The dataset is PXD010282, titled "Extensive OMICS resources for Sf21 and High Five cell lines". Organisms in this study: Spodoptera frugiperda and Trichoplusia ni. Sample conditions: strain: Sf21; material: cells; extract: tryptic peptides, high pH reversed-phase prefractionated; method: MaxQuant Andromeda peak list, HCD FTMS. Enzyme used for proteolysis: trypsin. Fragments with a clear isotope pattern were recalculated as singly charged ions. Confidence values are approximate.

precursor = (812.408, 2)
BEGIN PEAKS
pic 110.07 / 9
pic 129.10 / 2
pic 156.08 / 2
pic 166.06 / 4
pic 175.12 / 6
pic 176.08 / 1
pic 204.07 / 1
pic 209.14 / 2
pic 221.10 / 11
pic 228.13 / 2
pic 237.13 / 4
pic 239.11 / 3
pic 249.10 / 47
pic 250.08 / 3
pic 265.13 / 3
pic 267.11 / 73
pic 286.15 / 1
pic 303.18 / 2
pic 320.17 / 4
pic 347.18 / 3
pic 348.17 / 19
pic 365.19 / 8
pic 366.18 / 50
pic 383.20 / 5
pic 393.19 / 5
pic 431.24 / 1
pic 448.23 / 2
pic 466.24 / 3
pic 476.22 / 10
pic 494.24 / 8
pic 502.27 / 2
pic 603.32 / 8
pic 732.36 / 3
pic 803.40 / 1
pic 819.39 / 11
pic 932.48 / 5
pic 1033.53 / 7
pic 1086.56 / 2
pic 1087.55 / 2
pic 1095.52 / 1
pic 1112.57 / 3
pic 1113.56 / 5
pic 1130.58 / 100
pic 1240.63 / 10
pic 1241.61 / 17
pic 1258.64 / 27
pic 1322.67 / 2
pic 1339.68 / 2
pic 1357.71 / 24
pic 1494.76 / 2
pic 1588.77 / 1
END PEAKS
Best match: EHVQPTLSETAQQR
Confidence: 99%
Mods: none
Elemental formula: C67H110N22O25
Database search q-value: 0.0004
Ions assigned:
BEGIN PEAKS
pic 110.07 / 9 (imm H)
pic 129.10 / 2 (?)
pic 156.08 / 2 (?)
pic 166.06 / 4 (?)
pic 175.12 / 6 (y1)
pic 176.08 / 1 (?)
pic 204.07 / 1 (?)
pic 209.14 / 2 (HV-CO internal)
pic 221.10 / 11 (?)
pic 228.13 / 2 (VQ internal)
pic 237.13 / 4 (HV internal)
pic 239.11 / 3 (a2)
pic 249.10 / 47 (b2-H2O)
pic 250.08 / 3 (?)
pic 265.13 / 3 (?)
pic 267.11 / 73 (b2)
pic 286.15 / 1 (y2-NH3)
pic 303.18 / 2 (y2)
pic 320.17 / 4 (?)
pic 347.18 / 3 (?)
pic 348.17 / 19 (b3-H2O)
pic 365.19 / 8 (HVQ internal)
pic 366.18 / 50 (b3)
pic 383.20 / 5 (?)
pic 393.19 / 5 (?)
pic 431.24 / 1 (y3)
pic 448.23 / 2 (?)
pic 466.24 / 3 (a4)
pic 476.22 / 10 (b4-H2O)
pic 494.24 / 8 (b4)
pic 502.27 / 2 (y4)
pic 603.32 / 8 (y5)
pic 732.36 / 3 (y6)
pic 803.40 / 1 (parent-H2O^2)
pic 819.39 / 11 (y7)
pic 932.48 / 5 (y8)
pic 1033.53 / 7 (y9)
pic 1086.56 / 2 (?)
pic 1087.55 / 2 (?)
pic 1095.52 / 1 (?)
pic 1112.57 / 3 (y10-H2O)
pic 1113.56 / 5 (y10-NH3)
pic 1130.58 / 100 (y10)
pic 1240.63 / 10 (y11-H2O)
pic 1241.61 / 17 (y11-NH3)
pic 1258.64 / 27 (y11)
pic 1322.67 / 2 (?)
pic 1339.68 / 2 (?)
pic 1357.71 / 24 (y12)
pic 1494.76 / 2 (y13)
pic 1588.77 / 1 (?)
END PEAKS